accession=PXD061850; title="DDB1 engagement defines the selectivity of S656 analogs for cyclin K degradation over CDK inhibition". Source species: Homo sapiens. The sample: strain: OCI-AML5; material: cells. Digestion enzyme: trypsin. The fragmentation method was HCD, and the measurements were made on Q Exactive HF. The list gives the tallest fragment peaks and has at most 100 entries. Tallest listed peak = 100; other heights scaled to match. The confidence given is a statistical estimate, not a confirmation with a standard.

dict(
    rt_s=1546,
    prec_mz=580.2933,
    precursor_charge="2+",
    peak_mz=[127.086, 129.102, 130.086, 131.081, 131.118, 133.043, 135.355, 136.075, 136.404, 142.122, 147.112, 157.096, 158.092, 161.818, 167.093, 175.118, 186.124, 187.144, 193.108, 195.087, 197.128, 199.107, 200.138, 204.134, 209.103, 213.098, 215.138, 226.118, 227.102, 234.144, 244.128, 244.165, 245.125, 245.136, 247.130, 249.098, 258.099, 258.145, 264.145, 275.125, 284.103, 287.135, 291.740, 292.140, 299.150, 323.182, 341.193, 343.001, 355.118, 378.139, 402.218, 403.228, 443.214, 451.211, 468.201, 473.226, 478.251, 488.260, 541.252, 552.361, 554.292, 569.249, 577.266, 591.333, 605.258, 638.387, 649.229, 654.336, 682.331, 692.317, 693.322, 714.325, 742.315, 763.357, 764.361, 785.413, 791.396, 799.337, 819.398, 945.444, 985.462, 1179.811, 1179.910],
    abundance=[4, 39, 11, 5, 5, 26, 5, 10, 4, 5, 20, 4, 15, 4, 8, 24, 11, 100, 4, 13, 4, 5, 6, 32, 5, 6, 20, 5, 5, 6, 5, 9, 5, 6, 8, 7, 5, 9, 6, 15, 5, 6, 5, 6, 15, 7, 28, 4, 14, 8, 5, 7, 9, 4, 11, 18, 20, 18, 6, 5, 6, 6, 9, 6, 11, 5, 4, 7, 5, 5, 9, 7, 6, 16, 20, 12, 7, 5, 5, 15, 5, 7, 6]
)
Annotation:
- 147.112: y1
- 204.134: y2
- 341.193: y3
- 478.251: y4
- 591.333: y5
- 785.413: y7
- 945.444: y8
- 473.226: y8²⁺
- 215.138: b2
- 569.249: b5
- 682.331: b6
- 819.398: b7
- 129.102: y1-H2O
- 130.086: y1-NH3
- 186.124: y2-H2O
- 323.182: y3-H2O
- 197.128: b2-H2O
- 187.144: a2
- 541.252: a5
- 654.336: a6
- 791.396: a7
- 355.118: int(C(+57.02)GH)
- 468.201: int(LC(+57.02)GH)
- 133.043: immonium C(cam)
Interpretation: TLC(+57.02)GHLHHGK
Certainty: 99%
Modified residues: carbamidomethylation on C3; Chemical formula: C49H78N18O13S; Share of listed intensity explained: 49%; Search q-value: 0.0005; From protein: 116 kDa U5 small nuclear ribonucleoprotein component (EFTUD2, Q15029); Position in protein: 133-142; Neutral mass: 1158.572 Da; Specificity: one end was not made by the enzyme; Residues whose order the peaks leave open: T1-L2, G4-H5